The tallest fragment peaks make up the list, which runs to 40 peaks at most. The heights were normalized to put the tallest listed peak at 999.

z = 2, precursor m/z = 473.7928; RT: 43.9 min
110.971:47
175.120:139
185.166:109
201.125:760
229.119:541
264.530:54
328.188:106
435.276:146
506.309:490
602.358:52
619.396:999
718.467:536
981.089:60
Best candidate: DLVLAFLR
Match probability: 0.99
Formula: C45H75N11O11 | Protein match: Adenylyl-sulfate kinase (C3Y92_07835, A0A4P6HKT4) | Location: 177-184 | Measured neutral mass: 945.571 Da | Order taken from the database: D1-L2, F6-L7
Interpreted peaks: {"y1": 175.120, "y3": 435.276, "y4": 506.309, "y5": 619.396, "y6": 718.467, "b2": 229.119, "b3": 328.188, "a2": 201.125}

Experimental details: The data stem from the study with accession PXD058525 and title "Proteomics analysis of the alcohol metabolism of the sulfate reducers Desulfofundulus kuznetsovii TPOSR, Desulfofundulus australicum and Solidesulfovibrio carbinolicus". Sample details: material: cells; genotype: wild type; treatment: electron donor: methanol; dose: 20 mM; medium: sulfate basal medium with cobalt and vitamin B12; time: mid-exponential phase. The sample was digested using trypsin. Measured on Orbitrap Exploris 480 (HCD).